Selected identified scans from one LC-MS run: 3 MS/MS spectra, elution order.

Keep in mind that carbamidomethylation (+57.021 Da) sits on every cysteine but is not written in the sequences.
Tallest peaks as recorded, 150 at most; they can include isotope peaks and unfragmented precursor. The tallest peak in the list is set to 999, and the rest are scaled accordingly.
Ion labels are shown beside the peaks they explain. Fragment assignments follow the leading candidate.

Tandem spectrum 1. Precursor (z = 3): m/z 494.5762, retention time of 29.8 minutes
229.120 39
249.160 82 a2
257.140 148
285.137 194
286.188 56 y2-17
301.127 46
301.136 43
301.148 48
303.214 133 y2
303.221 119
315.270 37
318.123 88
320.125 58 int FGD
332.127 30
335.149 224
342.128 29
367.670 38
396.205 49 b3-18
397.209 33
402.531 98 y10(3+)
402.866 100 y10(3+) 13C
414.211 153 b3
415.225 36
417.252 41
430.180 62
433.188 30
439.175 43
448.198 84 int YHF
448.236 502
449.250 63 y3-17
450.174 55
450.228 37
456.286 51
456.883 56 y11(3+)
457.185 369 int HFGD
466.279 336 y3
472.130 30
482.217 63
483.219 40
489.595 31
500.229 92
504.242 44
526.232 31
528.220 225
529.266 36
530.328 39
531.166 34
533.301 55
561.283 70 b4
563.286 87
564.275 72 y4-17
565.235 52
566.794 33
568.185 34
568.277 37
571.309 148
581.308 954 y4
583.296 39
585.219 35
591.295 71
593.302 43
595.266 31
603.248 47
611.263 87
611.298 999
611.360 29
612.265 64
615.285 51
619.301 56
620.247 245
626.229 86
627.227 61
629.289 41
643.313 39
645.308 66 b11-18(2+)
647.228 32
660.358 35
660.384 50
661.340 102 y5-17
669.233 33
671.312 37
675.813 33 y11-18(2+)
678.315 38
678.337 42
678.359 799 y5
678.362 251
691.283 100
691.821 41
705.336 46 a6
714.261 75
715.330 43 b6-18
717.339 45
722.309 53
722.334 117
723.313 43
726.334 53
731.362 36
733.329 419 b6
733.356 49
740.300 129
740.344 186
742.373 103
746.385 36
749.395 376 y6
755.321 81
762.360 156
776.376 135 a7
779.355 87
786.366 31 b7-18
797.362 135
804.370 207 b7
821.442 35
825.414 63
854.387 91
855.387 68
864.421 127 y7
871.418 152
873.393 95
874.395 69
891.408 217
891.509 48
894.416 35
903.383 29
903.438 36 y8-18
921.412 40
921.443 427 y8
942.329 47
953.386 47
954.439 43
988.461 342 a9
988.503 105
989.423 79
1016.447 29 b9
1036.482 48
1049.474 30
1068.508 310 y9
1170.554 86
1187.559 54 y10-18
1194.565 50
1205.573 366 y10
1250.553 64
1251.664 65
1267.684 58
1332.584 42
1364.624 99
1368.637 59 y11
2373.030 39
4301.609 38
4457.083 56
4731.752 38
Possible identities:
#1 LYHFGDAPDYKR: high, 99%
Mods: none; Order not fixed by the main ion series: K11-R12

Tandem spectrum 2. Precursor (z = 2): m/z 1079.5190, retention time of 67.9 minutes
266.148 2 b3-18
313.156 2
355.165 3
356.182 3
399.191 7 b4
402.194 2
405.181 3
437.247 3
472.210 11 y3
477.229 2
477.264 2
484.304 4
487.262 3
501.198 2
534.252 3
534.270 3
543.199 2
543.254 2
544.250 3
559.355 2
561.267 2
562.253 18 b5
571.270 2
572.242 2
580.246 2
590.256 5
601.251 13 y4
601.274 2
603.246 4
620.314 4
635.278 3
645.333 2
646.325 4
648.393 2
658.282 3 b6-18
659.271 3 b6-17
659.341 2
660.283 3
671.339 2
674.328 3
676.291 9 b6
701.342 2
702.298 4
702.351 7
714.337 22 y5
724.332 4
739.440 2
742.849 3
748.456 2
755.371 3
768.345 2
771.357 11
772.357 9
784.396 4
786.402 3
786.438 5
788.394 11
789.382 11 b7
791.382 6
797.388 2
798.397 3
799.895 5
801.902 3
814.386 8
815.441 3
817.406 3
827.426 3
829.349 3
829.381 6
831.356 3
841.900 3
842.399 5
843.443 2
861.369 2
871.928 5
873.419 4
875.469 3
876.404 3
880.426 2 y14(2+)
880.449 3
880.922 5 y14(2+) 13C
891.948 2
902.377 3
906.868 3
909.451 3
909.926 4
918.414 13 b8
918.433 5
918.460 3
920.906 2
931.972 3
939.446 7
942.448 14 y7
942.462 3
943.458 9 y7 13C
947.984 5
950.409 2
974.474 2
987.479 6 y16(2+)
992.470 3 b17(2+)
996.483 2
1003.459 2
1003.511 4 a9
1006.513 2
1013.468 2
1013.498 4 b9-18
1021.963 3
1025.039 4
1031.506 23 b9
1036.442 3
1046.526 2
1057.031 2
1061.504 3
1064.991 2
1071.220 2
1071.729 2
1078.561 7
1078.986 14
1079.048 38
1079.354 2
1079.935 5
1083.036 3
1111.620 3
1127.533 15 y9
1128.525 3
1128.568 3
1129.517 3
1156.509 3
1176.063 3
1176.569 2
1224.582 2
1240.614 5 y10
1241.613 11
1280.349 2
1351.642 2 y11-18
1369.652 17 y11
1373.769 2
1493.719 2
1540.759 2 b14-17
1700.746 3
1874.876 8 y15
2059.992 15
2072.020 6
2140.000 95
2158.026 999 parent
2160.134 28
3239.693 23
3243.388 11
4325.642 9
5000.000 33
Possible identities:
#1 SPVDYNIELGQLDLEHCR: fairly high, 90%
Mods: only the fixed ones; Order not fixed by the main ion series: S1-P2, G10-Q11, L12-D13, H16-C17

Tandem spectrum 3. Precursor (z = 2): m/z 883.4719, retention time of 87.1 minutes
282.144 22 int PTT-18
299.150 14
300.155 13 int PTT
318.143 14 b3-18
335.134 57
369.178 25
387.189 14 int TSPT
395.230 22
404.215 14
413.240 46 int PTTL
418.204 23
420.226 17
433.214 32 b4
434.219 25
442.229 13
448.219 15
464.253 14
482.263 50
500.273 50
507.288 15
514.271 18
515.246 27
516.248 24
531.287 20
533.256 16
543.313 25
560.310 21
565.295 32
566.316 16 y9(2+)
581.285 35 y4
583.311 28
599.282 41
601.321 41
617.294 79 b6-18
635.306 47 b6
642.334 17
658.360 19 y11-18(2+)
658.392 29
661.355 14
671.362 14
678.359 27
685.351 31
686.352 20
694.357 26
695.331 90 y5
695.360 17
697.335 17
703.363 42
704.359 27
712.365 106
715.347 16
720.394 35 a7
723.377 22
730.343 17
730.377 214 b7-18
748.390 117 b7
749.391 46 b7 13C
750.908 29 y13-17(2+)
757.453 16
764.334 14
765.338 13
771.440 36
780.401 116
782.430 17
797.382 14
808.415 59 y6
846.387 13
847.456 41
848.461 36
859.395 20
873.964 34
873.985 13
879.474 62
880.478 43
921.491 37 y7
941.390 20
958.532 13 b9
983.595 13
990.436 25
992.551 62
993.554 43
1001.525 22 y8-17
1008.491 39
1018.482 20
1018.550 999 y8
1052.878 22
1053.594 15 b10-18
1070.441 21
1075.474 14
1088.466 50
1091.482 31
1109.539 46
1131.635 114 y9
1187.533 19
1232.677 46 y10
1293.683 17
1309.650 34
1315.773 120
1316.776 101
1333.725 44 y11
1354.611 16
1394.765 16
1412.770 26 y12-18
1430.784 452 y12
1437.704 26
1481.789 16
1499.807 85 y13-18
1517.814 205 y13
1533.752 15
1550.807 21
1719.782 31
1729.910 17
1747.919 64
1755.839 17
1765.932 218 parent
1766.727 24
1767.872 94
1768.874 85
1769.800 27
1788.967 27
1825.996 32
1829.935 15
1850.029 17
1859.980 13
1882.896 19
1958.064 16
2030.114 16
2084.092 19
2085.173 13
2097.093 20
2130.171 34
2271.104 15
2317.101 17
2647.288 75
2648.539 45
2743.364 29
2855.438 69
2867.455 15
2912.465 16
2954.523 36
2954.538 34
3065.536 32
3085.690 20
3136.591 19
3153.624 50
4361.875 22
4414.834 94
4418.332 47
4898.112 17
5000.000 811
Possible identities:
#1 FTSPTTLPLINFMQR: high, 99%
Mods: none; Order not fixed by the main ion series: F1-T2, F12-R15

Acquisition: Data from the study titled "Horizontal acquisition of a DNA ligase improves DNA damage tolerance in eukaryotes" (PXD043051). Sample: Adineta vaga. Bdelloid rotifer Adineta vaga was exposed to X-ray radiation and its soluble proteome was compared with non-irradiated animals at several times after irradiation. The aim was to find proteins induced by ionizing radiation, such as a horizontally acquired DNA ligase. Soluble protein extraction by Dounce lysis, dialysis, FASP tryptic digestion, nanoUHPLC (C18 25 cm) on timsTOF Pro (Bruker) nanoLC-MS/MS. Recorded for this sample: material: whole animal soluble protein extract. The peptides result from digestion with trypsin. Tandem mass spectra were obtained on timsTOF Pro.